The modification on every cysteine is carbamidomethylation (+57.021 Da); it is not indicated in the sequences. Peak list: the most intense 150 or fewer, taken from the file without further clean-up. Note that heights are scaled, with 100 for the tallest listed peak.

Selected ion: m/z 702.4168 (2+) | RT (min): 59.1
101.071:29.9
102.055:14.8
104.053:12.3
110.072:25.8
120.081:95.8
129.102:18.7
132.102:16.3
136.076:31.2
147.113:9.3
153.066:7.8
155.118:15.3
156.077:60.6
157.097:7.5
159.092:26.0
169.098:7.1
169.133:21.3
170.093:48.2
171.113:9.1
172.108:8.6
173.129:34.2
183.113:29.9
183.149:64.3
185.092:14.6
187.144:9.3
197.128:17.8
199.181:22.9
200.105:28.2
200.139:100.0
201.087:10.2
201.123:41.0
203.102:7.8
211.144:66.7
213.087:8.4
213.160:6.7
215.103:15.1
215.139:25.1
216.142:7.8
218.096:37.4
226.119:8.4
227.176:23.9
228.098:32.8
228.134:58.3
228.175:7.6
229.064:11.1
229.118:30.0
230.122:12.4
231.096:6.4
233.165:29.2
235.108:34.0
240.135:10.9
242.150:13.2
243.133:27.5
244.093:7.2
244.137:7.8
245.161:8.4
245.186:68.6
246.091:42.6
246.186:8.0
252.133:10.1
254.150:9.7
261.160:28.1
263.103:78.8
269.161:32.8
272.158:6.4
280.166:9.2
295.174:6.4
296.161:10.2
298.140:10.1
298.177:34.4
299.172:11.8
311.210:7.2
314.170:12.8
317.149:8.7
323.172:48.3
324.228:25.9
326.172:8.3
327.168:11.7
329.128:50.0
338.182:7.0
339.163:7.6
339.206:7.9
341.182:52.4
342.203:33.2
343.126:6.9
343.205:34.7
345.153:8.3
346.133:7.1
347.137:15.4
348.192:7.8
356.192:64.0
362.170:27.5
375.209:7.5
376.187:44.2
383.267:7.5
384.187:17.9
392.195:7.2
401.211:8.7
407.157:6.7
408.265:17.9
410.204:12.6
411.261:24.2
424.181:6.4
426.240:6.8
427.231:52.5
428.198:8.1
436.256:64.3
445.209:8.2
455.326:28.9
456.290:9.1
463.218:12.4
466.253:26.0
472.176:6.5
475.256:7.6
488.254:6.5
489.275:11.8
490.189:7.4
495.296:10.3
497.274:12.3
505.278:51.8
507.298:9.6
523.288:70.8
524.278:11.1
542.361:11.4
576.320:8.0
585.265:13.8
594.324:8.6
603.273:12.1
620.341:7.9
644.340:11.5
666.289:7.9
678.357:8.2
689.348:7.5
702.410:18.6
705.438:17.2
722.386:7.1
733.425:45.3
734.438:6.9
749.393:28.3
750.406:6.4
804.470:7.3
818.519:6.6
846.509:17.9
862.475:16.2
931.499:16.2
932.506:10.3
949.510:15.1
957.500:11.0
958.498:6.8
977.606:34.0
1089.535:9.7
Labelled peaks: 132.102: y1 +L | 245.186: y2 +L | 455.326: y4 +PI | 542.361: y5 +S | 977.606: y10 | 228.134: b2 +NI | 356.192: b3 +Q | 427.231: b4 +A | 524.278: b5 +P | 678.357: b7 +PG | 749.393: b8 +A | 862.475: b9 +I | 949.510: b10 +S | 227.176: y2-H2O | 338.182: b3-H2O | 339.163: b3-NH3 | 410.204: b4-NH3 | 931.499: b10-H2O | 200.139: a2 | 101.071: Q immonium | 932.506: b10-H2O isotope
Best match: NIQAPPGAISPILL
Confidence: 99%
Mods: none; Elemental formula: C65H110N16O18; Calculated mass: 1402.8184 Da; Explained intensity: 20%; Source protein: Clathrin heavy chain (CHC1, P22137); Specificity: one end was not made by the enzyme

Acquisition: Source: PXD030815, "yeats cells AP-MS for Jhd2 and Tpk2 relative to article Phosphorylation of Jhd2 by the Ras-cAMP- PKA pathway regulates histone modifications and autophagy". Taxon: Saccharomyces cerevisiae. Sample details: material: affinity-purified protein complexes from cell lysate; medium: YPD rich medium; time: grown to OD600 1.0; extract: anti-FLAG or IgG bead affinity purification, on-bead trypsin digest. The peptides come from proteins digested with trypsin. The peptide ions were fragmented by HCD; the mass spectrometer was Q Exactive HF.